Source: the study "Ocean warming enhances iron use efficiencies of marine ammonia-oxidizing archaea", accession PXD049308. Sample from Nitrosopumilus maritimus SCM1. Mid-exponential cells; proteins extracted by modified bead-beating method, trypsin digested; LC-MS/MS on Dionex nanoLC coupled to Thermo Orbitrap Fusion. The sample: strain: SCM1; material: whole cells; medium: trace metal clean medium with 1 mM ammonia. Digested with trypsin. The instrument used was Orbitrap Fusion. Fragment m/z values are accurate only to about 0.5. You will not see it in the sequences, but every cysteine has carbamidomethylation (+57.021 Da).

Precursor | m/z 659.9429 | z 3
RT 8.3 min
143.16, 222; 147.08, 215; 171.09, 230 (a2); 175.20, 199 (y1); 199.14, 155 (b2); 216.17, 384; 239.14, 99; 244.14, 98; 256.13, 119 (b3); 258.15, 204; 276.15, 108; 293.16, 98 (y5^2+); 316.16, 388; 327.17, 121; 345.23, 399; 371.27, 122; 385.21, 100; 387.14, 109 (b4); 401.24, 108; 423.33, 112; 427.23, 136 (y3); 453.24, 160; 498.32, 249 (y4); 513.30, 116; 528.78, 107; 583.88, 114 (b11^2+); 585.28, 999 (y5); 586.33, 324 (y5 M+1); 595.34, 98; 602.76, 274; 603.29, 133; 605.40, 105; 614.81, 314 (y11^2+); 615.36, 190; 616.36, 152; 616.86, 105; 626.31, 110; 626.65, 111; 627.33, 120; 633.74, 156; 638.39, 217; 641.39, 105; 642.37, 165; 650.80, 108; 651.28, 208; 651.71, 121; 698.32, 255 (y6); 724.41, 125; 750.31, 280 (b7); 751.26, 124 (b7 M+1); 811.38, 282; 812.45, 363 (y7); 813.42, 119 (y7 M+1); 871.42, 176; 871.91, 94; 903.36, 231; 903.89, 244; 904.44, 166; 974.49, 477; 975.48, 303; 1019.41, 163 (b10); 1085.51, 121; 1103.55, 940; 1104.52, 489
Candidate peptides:
- TPGMTM(ox)DPDGM(ox)NISAHDR (uncertain)
- TPGM(ox)TMDPDGM(ox)NISAHDR (outside chance)
Protein: Secreted periplasmic Zn-dependent protease (Nmar_1638, A9A1L9)